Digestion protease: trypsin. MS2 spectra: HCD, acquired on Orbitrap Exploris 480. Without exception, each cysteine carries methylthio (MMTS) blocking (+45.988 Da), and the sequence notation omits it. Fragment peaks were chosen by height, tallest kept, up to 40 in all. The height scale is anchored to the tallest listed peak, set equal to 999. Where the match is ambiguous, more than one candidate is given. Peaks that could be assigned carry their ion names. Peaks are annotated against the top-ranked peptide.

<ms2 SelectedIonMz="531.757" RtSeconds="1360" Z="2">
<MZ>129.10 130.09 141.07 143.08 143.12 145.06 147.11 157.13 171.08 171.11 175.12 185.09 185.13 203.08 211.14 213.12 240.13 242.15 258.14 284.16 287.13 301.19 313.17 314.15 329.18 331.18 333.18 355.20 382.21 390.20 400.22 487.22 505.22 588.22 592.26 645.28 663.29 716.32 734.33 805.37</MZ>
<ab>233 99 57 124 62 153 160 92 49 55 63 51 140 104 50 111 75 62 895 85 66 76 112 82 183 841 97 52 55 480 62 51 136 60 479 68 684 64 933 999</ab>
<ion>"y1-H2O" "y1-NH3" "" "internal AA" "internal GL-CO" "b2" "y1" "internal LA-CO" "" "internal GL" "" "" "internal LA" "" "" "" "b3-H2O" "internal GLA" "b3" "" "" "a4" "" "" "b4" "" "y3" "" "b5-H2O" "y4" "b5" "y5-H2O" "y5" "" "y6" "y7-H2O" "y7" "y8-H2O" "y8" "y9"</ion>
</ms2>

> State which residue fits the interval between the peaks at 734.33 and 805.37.
The observed gap, 71.04, agrees with the residue mass of alanine (A), 71.04.

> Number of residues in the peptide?
A total of 12 residues.

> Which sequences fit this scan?
SGLAAASN[Deamidated]GGEK (confidence 99%)